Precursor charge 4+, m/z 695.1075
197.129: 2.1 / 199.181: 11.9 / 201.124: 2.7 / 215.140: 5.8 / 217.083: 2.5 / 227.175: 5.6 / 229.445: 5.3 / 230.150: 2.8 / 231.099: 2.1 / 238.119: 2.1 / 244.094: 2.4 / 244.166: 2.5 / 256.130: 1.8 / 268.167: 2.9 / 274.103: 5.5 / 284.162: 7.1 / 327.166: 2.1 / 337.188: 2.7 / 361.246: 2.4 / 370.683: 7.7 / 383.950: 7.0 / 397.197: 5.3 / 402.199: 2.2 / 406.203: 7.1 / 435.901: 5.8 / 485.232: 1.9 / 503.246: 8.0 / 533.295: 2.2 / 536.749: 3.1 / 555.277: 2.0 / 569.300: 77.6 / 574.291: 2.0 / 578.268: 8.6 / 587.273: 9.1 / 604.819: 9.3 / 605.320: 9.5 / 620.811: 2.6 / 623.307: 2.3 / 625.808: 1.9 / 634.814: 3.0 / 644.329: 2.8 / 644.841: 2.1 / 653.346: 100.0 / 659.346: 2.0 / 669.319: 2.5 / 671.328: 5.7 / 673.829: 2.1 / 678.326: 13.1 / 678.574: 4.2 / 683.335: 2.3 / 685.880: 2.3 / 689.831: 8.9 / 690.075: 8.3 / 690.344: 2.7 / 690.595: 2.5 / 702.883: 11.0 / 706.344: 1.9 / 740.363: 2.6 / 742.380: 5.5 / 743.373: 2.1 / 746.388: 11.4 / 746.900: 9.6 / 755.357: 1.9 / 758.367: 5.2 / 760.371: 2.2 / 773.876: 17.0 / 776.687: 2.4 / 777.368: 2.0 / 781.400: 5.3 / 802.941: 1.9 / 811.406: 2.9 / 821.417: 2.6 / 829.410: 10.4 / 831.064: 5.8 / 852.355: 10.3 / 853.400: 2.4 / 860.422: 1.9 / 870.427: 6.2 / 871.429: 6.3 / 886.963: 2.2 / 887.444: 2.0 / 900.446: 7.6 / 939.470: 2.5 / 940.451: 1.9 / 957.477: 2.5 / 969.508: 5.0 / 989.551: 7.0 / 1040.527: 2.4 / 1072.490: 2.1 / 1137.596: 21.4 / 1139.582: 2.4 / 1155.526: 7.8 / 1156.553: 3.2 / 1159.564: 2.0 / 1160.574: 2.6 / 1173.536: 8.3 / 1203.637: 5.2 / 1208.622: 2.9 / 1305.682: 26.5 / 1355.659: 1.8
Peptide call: TKGDTPASAAGDTLSVPAPAVQHEDTIK (near certain)
Modified residues: none; Calculated monoisotopic mass: 2776.3879 Da; Intensity explained: 73%; Bond coverage: 21 of 27; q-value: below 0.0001; Order not fixed by the main ion series: T1-K2, G3-D4, P6-A7, E24-D25, T26-K28
Ion assignments: {"y3 +TIK": 361.246, "y5 +ED": 605.320, "y6 +H": 742.380, "y7 +Q": 870.427, "y8 +V": 969.508, "y9 +A": 1040.527, "y10 +P": 1137.596, "y10(2+)": 569.300, "y11 +A": 1208.622, "y11(2+)": 604.819, "y12 +P": 1305.682, "y12(2+)": 653.346, "y12(3+)": 435.901, "y13(2+) +V": 702.883, "y14(2+) +S": 746.388, "y15(2+) +L": 802.941, "y18(2+) +GDT": 939.470, "b2 +TK": 230.150, "b4 +GD": 402.199, "b5 +T": 503.246, "b7 +PA": 671.328, "b8 +S": 758.367, "b9 +A": 829.410, "b10 +A": 900.446, "b11 +G": 957.477, "b12 +D": 1072.490, "b12(2+)": 536.749, "b13 +T": 1173.536, "b13(2+)": 587.273, "y7-NH3": 853.400, "y12-H2O(2+)": 644.329, "y12-NH3(2+)": 644.841, "b5-H2O": 485.232, "b7-H2O(2+)": 327.166, "b8-H2O": 740.363, "b8-H2O(2+)": 370.683, "b9-H2O": 811.406, "b9-H2O(2+)": 406.203, "b11-NH3": 940.451, "b13-H2O": 1155.526, "b13-H2O(2+)": 578.268, "b14-H2O(2+)": 634.814, "b15-H2O": 1355.659, "b15-H2O(2+)": 678.326, "b19-H2O(2+)": 860.422, "precursor-H2O(4+)": 690.595, "internal-VP": 197.129, "internal-LS": 201.124, "internal-TL": 215.140, "internal-DT": 217.083, "internal-PAS-H2O": 238.119, "internal-AGD": 244.094, "internal-PAS": 256.130, "internal-VPA": 268.167, "internal-GDT": 274.103, "internal-SVP": 284.162, "internal-PAPA": 337.188, "y7 iso1": 871.429}

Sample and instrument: The sample was sourced from Mus musculus. Recorded for this sample: material: primary hepatocytes; genotype: liver-specific Cluh knockout. The proteins had been digested by trypsin. Precursors were fragmented using HCD; instrument: Q Exactive.